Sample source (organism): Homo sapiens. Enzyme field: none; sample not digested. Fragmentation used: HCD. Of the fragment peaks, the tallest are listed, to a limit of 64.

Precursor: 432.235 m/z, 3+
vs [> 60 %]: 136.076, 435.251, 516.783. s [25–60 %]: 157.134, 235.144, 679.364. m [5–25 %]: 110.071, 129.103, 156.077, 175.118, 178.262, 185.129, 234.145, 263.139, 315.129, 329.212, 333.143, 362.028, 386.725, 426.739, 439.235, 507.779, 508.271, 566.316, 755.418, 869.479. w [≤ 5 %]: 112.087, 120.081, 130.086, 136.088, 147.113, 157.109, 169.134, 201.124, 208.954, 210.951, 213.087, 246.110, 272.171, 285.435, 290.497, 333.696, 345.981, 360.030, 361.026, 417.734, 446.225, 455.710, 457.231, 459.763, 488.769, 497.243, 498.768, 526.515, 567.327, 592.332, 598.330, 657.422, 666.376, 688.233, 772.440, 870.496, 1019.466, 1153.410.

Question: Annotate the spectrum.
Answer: y1 175.118; y2 272.171; y5 657.422; y5^2 329.212; y6 772.440; y6^2 386.725; y7^2 435.251; y8^2 516.783; y9^2 566.316; b2 263.139; y1-18 157.109; y6-17 755.418; y7-17^2 426.739; y8-18^2 507.779; y8-17^2 508.271; a2 235.144; internal PD 213.087; internal PDKTR 598.330; imm(R-17) 112.087; imm(Y) 136.076

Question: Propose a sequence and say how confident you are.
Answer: YVYPDKTRPR
How sure: 0.99

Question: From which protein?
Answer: Histone acetyltransferase type B catalytic subunit (HAT1, O14929), residues 228 to 237.

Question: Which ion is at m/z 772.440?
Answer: Peak m/z 772.440 -> y6: the last 6 residues (DKTRPR), charge 1+.

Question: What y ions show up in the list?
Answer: y1, y2, y5, y6, y7, y8 and y9.

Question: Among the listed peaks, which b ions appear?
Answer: b2.